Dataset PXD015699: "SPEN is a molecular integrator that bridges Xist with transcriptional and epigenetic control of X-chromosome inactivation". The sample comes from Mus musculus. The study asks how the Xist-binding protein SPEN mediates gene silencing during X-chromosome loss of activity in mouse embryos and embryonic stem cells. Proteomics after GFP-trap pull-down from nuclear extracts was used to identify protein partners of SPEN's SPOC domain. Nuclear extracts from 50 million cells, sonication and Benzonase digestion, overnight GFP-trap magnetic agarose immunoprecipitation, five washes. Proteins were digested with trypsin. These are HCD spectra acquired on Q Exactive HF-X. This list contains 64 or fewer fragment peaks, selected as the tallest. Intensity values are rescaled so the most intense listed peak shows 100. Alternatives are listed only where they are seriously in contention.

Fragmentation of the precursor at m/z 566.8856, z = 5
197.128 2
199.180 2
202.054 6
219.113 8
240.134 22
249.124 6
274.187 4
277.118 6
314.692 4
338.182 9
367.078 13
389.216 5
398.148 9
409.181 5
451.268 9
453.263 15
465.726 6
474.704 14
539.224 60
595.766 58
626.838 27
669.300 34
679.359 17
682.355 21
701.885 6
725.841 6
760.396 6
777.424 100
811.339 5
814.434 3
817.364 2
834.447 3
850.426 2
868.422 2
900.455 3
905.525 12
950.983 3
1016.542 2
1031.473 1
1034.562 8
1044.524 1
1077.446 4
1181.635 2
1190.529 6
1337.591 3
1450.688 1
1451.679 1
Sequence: MEHVQADHELFLQAFEKPTQIYR
Probability: 99%
Monoisotopic mass: 2829.3908 Da; Precursor mass error: +0.3 ppm; Explained intensity: 80%; Bond coverage: 15 of 22
Matched peaks:
int AF: 219.113
int FE-CO: 249.124
int FE: 277.118
y2: 338.182
y6^2: 389.216
b3: 398.148
y3: 451.268
y7^2: 453.263
b8^2: 474.704
b9^2: 539.224
b10^2: 595.766
y10^2: 626.838
b11^2: 669.300
y11-NH3^2: 682.355
b12^2: 725.841
y6-NH3: 760.396
y6: 777.424
b7: 811.339
y22^3: 900.455
y7: 905.525
y8-H2O: 1016.542
y8: 1034.562
b9: 1077.446
y9: 1181.635
b10: 1190.529
b11: 1337.591
b12: 1450.688